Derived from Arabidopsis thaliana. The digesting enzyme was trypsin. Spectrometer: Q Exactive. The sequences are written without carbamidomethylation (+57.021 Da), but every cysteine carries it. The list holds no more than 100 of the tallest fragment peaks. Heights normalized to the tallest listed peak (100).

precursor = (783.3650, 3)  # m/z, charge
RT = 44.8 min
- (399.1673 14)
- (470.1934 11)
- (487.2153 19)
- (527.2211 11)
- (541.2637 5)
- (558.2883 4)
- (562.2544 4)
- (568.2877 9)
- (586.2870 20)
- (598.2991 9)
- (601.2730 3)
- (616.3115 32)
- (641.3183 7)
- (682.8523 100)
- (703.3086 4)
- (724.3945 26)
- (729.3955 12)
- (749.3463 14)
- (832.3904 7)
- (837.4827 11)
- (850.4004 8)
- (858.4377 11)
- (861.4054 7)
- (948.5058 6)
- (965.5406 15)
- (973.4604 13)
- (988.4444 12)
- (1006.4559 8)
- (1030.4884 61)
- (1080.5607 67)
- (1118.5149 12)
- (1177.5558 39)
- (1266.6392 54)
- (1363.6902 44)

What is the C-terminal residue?
K, that is, lysine.

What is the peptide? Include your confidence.
SGDQVVYTSSFFGDELWPADK (0.99)

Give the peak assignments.
y5	616.3115
y6	729.3955
y7	858.4377
y8	973.4604
y9	1030.4884
y10	1177.5558
b5	487.2153
b6	586.2870
b7	749.3463
b8	850.4004
y5-18	598.2991
b5-17	470.1934
b8-18	832.3904
b10-18	1006.4559
a6	558.2883

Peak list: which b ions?
b5, b6, b7 and b8.

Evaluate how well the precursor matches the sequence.
Since the calculated m/z is 783.3621, the error works out to +3.7 ppm.

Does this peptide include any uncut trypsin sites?
The peptide contains none.